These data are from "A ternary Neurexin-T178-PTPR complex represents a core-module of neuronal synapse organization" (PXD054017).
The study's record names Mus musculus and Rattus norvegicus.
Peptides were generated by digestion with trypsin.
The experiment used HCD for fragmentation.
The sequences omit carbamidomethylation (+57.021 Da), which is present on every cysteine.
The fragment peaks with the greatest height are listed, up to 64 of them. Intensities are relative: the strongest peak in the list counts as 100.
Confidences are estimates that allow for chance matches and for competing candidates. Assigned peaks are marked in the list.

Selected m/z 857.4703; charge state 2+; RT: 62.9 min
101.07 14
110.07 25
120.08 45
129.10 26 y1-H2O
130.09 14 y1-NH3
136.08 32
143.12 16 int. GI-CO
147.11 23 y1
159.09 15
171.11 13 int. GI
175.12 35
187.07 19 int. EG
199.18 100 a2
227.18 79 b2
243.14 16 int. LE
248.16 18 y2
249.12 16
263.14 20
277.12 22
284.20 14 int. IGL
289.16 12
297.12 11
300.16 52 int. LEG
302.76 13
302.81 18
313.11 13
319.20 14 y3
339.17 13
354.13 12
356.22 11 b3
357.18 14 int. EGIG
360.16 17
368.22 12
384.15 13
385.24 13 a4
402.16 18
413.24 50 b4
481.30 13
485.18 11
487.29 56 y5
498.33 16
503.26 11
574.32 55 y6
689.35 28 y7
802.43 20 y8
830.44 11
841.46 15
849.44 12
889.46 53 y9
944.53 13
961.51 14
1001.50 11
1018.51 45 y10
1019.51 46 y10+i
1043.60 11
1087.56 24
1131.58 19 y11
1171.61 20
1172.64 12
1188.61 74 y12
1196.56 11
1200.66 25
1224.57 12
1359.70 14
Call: LLEGIGLESLDSPAATK (confidence 99%)
Chemical formula: C75H128N18O27
Calculated mass: 1712.9196 Da
Intensity explained: 58%
Bond coverage: 14 of 16
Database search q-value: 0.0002
Organism: Rattus norvegicus